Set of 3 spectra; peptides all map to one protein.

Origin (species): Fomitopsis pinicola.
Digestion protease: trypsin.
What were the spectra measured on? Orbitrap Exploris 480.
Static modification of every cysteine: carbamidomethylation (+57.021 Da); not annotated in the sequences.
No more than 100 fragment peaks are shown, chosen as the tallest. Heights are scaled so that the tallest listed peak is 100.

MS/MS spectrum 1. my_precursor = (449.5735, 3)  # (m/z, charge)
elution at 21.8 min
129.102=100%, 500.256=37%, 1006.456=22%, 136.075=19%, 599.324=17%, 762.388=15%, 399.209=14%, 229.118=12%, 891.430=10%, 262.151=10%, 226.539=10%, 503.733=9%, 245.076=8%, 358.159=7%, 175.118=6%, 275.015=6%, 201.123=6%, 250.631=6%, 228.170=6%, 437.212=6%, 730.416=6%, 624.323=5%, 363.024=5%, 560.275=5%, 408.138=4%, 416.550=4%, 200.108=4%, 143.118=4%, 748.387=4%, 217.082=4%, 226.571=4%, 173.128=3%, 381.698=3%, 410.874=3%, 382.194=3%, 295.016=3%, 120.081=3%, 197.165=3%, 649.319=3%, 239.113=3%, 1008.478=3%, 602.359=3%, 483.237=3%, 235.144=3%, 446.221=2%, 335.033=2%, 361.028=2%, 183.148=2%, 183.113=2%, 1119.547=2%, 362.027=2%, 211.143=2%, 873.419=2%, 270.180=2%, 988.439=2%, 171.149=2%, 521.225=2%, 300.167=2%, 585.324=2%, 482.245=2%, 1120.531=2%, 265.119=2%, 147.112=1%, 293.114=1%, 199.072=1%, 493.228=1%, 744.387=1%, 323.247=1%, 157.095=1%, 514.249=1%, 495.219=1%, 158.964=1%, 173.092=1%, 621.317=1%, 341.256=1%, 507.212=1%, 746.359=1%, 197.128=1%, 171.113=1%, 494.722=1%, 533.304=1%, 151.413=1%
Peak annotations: 175.118: y1; 262.151: y2; 399.209: y3; 200.108: y3²⁺; 500.256: y4; 250.631: y4²⁺; 599.324: y5; 300.167: y5²⁺; 762.388: y6; 381.698: y6²⁺; 891.430: y7; 446.221: y7²⁺; 1006.456: y8; 503.733: y8²⁺; 1119.547: y9; 560.275: y9²⁺; 624.323: y10²⁺; 416.550: y10³⁺; 228.170: b2; 341.256: b3; 585.324: b5; 748.387: b6; 482.245: y4-H2O; 873.419: y7-H2O; 437.212: y7-H2O²⁺; 988.439: y8-H2O; 494.722: y8-H2O²⁺; 495.219: y8-NH3²⁺; 211.143: b2-NH3; 323.247: b3-H2O; 173.128: VT-CO internal; 183.113: VT-H2O internal; 201.123: VT internal; 217.082: DE-CO internal; 229.118: ID internal; 239.113: TH internal; 245.076: DE internal; 265.119: EY-CO internal; 293.114: EY internal; 358.159: IDE internal; 408.138: DEY internal; 493.228: EYVT internal; 521.225: IDEY internal; 136.075: imm. Y
Proposed sequence: VKIDEYVTHSR (very high, 99%)

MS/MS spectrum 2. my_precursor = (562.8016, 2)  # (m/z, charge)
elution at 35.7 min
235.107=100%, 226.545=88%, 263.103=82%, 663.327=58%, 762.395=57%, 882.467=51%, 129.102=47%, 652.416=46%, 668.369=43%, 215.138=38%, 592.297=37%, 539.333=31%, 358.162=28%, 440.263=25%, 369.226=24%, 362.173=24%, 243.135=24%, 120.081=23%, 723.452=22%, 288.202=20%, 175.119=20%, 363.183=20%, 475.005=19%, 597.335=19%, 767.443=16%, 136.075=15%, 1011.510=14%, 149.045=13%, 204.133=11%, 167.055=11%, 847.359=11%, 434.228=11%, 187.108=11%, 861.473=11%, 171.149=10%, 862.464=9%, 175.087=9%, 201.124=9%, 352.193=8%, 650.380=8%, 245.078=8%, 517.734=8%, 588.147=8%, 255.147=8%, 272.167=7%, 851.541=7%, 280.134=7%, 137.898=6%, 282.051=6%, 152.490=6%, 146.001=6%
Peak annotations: 175.119: y1; 369.226: y3; 440.263: y4; 539.333: y5; 668.369: y6; 767.443: y7; 882.467: y8; 1011.510: y9; 243.135: b2; 358.162: b3; 255.147: y2-NH3; 352.193: y3-NH3; 215.138: a2
Proposed sequence: LEDVEVAPPR (very high, 99%)
Looks chimeric with: DFVVAGTASEK [z=2] - 263.103: b2; 362.173: b3; 434.228: y4; 592.297: y6; 861.473: y9

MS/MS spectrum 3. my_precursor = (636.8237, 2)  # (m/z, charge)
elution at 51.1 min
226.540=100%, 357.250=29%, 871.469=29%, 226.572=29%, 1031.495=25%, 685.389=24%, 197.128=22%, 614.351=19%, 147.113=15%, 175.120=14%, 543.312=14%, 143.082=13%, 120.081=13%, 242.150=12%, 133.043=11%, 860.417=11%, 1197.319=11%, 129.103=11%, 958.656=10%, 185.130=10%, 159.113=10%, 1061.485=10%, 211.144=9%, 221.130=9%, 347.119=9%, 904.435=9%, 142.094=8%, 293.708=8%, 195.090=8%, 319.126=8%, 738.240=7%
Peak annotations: 147.113: y1; 357.250: y3; 543.312: y5; 614.351: y6; 685.389: y7; 871.469: y8; 1031.495: y9; 143.082: b2; 242.150: b3; 129.103: y1-H2O; 133.043: imm. C(cam)
Proposed sequence: AAVCWAAGEPLK (very high, 99%)

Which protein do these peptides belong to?
S-(hydroxymethyl)glutathione dehydrogenase (FOMPIDRAFT_1022702, S8EE42, Fomitopsis schrenkii).

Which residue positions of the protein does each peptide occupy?
AAVCWAAGEPLK (12-23), LEDVEVAPPR (24-33), VKIDEYVTHSR (343-353).

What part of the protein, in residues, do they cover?
Residue count: 33 covered of 378 total (9%).